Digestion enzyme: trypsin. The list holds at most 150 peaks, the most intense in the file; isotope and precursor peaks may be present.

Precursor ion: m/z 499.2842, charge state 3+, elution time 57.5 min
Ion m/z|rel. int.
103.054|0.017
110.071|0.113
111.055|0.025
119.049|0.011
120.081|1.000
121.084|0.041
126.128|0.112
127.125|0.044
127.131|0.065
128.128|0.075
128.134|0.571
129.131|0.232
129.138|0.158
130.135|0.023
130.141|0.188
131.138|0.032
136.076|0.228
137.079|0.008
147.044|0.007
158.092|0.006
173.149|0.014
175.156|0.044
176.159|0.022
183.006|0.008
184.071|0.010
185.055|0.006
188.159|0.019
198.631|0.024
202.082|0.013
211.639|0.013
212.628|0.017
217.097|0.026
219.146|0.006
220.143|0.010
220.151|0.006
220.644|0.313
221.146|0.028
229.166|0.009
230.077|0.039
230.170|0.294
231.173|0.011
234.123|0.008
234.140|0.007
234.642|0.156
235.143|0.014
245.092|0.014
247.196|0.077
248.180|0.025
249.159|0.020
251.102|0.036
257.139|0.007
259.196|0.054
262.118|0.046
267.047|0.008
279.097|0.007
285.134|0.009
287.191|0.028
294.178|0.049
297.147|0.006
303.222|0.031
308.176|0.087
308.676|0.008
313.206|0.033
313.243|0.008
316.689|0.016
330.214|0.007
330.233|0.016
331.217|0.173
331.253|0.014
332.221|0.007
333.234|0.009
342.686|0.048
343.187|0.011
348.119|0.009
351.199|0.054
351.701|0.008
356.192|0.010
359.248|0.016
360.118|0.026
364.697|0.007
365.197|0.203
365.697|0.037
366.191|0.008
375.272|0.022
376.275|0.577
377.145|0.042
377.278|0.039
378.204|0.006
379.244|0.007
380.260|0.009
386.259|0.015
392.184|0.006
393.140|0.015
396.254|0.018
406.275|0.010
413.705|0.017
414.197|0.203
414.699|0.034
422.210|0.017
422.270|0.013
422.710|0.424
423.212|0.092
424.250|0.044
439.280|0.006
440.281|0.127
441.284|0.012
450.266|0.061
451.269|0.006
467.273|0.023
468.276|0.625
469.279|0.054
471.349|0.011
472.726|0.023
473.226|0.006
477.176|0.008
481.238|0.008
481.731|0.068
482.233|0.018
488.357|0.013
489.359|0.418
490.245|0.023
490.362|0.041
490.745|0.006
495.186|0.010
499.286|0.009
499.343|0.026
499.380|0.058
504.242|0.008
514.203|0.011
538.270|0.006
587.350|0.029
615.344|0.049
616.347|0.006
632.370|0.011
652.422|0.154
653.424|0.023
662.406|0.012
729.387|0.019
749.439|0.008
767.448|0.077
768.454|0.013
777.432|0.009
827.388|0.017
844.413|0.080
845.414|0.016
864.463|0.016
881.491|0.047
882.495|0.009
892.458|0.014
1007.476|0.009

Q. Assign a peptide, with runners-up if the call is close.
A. [+229.1629]-THFNDYLK[+229.1629], probability 0.99

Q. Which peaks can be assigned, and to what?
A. 110.07: imm. H, 120.08: imm. F, 121.08: imm. F isotope, 126.13: reporter ion, 127.13: reporter ion, 127.13: reporter ion, 128.13: reporter ion, 128.13: reporter ion, 129.13: reporter ion, 129.14: reporter ion, 130.14: reporter ion, 130.14: reporter ion, 131.14: reporter ion, 136.08: imm. Y, 137.08: imm. Y isotope, 202.08: internal ND-CO, 230.08: internal ND, 230.17: intact tag, 231.17: intact tag isotope, 234.12: internal FN-CO, 234.64: b2 2+, 235.14: b2 2+ isotope, 251.10: internal DY-CO, 257.14: internal HF-CO, 262.12: internal FN, 279.10: internal DY, 285.13: internal HF, 303.22: a1, 308.18: b3 2+, 308.68: b3 2+ isotope, 331.22: b1, 332.22: b1 isotope, 356.19: b4-H2O 2+, 359.25: y1-NH3, 365.20: b4 2+, 365.70: b4 2+ isotope, 376.28: y1, 377.15: internal FND, 377.28: y1 isotope, 392.18: internal DYL, 393.14: internal NDY, 413.71: b5-H2O 2+, 414.20: b5-NH3 2+, 414.70: b5-NH3 2+ isotope, 422.71: b5 2+, 423.21: b5 2+ isotope, 440.28: a2, 441.28: a2 isotope, 450.27: b2-H2O, 451.27: b2-H2O isotope, 468.28: b2, 469.28: b2 isotope, 471.35: y2-H2O, 489.36: y2, 490.36: y2 isotope, 504.24: b6 2+, 514.20: internal HFND, 587.35: a3, 615.34: b3, 616.35: b3 isotope, 652.42: y3, 653.42: y3 isotope, 729.39: b4, 749.44: y4-H2O, 767.45: y4, 768.45: y4 isotope, 827.39: b5-NH3, 844.41: b5, 845.41: b5 isotope, 864.46: y5-NH3, 881.49: y5, 882.50: y5 isotope, 1007.48: b6